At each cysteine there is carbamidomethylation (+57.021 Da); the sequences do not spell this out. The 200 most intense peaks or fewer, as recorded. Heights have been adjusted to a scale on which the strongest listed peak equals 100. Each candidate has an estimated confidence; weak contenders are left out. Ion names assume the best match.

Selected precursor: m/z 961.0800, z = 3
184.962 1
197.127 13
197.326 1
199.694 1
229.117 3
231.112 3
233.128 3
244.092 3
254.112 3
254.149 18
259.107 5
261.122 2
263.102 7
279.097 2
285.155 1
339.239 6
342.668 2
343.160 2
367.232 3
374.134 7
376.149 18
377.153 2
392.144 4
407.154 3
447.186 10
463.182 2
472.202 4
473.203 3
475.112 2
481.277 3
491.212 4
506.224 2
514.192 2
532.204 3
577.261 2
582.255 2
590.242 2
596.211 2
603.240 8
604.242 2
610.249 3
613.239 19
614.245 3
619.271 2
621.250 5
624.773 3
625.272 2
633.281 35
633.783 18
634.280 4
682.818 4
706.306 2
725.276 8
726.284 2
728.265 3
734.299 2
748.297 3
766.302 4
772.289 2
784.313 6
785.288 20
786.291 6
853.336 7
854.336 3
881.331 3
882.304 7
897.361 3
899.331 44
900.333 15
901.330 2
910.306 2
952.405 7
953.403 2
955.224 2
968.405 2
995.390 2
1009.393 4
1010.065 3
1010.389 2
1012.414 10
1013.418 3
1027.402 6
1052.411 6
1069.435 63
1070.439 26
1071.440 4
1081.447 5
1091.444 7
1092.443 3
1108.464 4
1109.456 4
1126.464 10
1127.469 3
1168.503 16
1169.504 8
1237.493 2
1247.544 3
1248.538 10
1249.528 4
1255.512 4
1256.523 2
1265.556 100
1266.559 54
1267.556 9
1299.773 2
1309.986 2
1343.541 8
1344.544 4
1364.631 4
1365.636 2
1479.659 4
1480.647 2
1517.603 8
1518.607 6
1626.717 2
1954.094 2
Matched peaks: 613.239 y4, 728.265 y5 +D, 785.288 y6 +G, 1012.414 y8 +IN, 1069.435 y9 +G, 1168.503 y10 +V, 1265.556 y11 +P, 633.281 y11^2+, 1364.631 y12 +V, 682.818 y12^2+, 1479.659 y13 +D, 1626.717 y14 +F, 621.250 b6, 784.313 b7 +Y, 1027.402 b9 +DQ, 1126.464 b10 +V, 1255.512 b11 +E, 1517.603 b13 +FD, 596.211 y4-17, 882.304 y7-17, 995.390 y8-17, 1052.411 y9-17, 1247.544 y11-18, 1248.538 y11-17, 624.773 y11-17^2+, 254.112 b3-18, 532.204 b5-18, 603.240 b6-18, 766.302 b7-18, 881.331 b8-18, 1009.393 b9-18, 1108.464 b10-18, 1237.493 b11-18, 197.127 internal VP, 229.117 internal VE, 233.128 internal PY-28, 244.092 internal DQ, 254.149 internal PVG, 261.122 internal PY, 263.102 internal FD, 279.097 internal YD, 285.155 internal GIN, 343.160 internal DQV, 367.232 internal PVGI, 374.134 internal EFD-18, 376.149 internal PYD, 392.144 internal EFD, 407.154 internal YDQ, 447.186 internal PYDA, 463.182 internal SPYD, 472.202 internal DQVE, 481.277 internal PVGIN, 491.212 internal VEFD, 506.224 internal YDQV, 610.249 internal PYDAY, 725.276 internal PYDAYD, 377.153 internal PYD isotope, 604.242 b6-18 isotope, 614.245 y4 isotope, 625.272 y11-17^2+ isotope, 633.783 y11^2+ isotope, 634.280 y11^2+ 2nd isotope, 726.284 internal PYDAYD isotope, 786.291 y6 isotope, 1010.389 b9-18 isotope, 1013.418 y8 isotope, 1070.439 y9 isotope, 1071.440 y9 2nd isotope, 1127.469 b10 isotope, 1169.504 y10 isotope, 1256.523 b11 isotope, 1266.559 y11 isotope, 1267.556 y11 2nd isotope, 1365.636 y12 isotope, 1518.607 b13 isotope
Top candidate: SSPYDAYDQVEFDVPVGINGDCYDR (prob. 99%)
Modified residues: only the fixed ones
Molecular formula: C125H177N31O46S
Mass error: -0.1 ppm
Backbone bonds with an ion: 14 of 24
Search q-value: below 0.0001
Protein match: NADH-ubiquinone oxidoreductase 49 kDa subunit-like protein (CTHT_0057080, G0SCG0)
Neutral mass: 2880.218 Da

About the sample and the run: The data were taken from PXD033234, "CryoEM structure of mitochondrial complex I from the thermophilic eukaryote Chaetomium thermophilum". Sample organism: Thermochaetoides thermophila. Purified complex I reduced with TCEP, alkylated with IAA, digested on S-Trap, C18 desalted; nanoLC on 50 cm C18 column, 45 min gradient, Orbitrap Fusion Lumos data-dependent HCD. Sample details: material: purified mitochondrial complex I. Enzymatic digestion was performed using trypsin. Instrument = Orbitrap Fusion Lumos; fragmentation = HCD.